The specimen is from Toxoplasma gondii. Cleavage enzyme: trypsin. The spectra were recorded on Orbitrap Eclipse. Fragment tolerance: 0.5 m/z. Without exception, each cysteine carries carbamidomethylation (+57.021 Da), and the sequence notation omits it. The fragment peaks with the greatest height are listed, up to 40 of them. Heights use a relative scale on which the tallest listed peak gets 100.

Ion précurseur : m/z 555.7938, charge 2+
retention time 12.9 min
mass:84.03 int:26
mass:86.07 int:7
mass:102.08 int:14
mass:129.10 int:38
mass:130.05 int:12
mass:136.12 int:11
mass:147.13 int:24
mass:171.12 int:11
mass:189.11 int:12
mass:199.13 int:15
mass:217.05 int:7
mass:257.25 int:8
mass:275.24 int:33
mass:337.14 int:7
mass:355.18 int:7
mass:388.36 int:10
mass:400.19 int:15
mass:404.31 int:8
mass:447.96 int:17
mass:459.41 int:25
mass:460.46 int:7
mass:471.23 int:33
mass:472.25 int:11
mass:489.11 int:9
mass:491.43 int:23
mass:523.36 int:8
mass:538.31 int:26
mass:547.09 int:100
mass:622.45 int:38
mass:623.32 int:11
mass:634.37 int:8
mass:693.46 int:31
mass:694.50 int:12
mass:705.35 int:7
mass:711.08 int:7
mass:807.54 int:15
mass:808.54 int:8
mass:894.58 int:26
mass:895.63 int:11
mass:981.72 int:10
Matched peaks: y1 +K (147.13) | y2 +K (275.24) | y3 +I (388.36) | y4 +A (459.41) | y5 +Y (622.45) | y6 +A (693.46) | y7 +N (807.54) | y7^2 (404.31) | y8 +S (894.58) | y8^2 (447.96) | y9 +S (981.72) | y9^2 (491.43) | b2 +ES (217.05) | b5 +SNA (489.11) | y1-H2O (129.10) | y2-H2O (257.25) | b2-H2O (199.13) | b4-H2O (400.19) | b5-H2O (471.23) | b6-H2O (634.37) | b7-H2O (705.35) | a1 (102.08) | a2 (189.11) | parent-H2O^2 (547.09) | imm. L/I (86.07) | imm. Y (136.12) | y4 13C (460.46) | y5 13C (623.32) | y6 13C (694.50) | y7 13C (808.54) | y8 13C (895.63)
Plausible peptides:
  ESSNAYAIKK [confident, 99%]
Formula: C48H79N13O17; Bonds covered: 9 of 9; Source protein: Ribosomal protein RPS5 (RPS5, A0A125YNF9); Protein positions: 171-180; Measured neutral mass: 1109.573 Da; Stretches of unproven order: none